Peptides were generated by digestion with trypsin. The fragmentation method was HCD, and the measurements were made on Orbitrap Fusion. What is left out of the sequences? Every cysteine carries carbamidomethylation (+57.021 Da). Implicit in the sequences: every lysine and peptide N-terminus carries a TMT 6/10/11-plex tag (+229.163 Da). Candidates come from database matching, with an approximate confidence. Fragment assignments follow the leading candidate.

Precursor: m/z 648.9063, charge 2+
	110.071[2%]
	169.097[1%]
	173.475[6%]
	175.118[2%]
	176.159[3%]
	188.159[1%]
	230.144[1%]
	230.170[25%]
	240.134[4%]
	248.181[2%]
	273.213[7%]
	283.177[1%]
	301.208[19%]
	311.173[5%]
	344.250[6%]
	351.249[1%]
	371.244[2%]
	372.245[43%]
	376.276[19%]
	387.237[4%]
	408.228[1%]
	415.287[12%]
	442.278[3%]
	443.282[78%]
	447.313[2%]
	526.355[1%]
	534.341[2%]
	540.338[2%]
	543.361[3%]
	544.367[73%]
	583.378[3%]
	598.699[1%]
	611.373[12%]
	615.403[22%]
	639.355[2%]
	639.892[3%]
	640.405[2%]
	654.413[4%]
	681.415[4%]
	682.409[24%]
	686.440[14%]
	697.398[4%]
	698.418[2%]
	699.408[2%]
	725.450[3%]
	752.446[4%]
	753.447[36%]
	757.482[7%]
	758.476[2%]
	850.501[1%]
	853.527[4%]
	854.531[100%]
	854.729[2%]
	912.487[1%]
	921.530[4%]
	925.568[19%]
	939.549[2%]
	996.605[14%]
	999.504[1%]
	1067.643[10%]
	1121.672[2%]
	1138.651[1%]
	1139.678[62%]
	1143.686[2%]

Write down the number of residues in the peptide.
10 residues.

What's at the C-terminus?
K (lysine).

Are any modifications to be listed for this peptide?
Negative.

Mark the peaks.
169.097,internal AP
230.170,intact tag
240.134,internal AAP
273.213,a1
301.208,b1
311.173,internal AAPA
344.250,a2
372.245,b2
376.276,y1
408.228,internal PAAAP
415.287,a3
443.282,b3
447.313,y2
526.355,y3-H2O
540.338,b4
544.367,y3
583.378,a5
611.373,b5
615.403,y4
654.413,a6
682.409,b6
686.440,y5
725.450,a7
753.447,b7
757.482,y6
850.501,b8
854.531,y7
921.530,b9
925.568,y8
996.605,y9

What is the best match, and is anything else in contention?
AAAPAAAPAK - 99%